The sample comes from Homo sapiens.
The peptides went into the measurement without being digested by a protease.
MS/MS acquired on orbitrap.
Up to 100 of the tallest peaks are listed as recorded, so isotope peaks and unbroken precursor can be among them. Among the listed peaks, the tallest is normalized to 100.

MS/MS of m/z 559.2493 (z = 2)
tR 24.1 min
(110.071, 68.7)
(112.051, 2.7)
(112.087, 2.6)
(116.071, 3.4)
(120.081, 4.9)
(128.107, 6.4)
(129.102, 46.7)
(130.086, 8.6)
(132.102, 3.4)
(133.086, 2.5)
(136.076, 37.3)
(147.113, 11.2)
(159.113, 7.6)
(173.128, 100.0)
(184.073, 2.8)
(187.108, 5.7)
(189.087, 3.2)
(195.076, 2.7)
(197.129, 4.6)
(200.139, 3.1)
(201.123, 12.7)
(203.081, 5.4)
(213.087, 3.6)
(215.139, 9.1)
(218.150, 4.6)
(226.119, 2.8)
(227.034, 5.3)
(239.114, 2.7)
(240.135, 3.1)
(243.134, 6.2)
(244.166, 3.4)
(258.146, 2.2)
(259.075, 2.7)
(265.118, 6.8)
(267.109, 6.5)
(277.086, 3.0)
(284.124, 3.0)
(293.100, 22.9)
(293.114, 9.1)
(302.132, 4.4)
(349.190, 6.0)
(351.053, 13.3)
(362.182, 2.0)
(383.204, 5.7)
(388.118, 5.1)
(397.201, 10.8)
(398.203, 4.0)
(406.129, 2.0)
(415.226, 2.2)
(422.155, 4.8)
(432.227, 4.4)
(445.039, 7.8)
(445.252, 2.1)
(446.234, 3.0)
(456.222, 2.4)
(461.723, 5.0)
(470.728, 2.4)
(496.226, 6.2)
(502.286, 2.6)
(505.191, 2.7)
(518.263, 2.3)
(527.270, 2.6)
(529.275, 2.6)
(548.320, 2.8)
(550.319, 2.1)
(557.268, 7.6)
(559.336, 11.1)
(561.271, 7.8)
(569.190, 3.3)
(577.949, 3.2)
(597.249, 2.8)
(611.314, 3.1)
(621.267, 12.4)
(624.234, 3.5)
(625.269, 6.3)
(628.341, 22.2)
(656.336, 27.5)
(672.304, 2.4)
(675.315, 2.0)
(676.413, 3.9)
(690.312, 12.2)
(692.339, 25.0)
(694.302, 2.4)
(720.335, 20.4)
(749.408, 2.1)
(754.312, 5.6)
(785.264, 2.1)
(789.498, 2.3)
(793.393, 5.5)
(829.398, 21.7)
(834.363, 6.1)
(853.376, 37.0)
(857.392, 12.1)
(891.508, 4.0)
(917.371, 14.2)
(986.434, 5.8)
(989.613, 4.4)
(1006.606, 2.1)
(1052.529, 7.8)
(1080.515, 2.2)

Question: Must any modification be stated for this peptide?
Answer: Yes. The peptide carries the following: oxidation on M6.

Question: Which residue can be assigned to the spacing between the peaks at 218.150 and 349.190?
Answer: The observed gap, 131.040, agrees with the residue mass of methionine (M), 131.040.

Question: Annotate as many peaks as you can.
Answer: 147.113 -> y1 +K, 218.150 -> y2 +A, 349.190 -> y3 +M, 496.226 -> y4 +M(ox), 625.269 -> y5 +E, 754.312 -> y6 +E, 917.371 -> y7 +Y, 201.123 -> b2 +TV, 129.102 -> y1-H2O, 130.086 -> y1-NH3, 200.139 -> y2-H2O, 432.227 -> y4-CH4SO, 561.271 -> y5-CH4SO, 690.312 -> y6-CH4SO, 853.376 -> y7-CH4SO, 173.128 -> a2, 388.118 -> internal-EEM(ox)-H2O, 406.129 -> internal-EEM(ox), 422.155 -> internal-YEE, 569.190 -> internal-YEEM(ox), 136.076 -> Y immonium

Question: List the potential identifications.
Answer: TVYEEM(ox)MAK
Estimated confidence: 95%
Likely co-fragmented peptide: RETSM(ox)VHEL [z=2] - 132.102 -> y1, 398.203 -> y3, 621.267 -> b5, 720.335 -> b6, 857.392 -> b7, 986.434 -> b8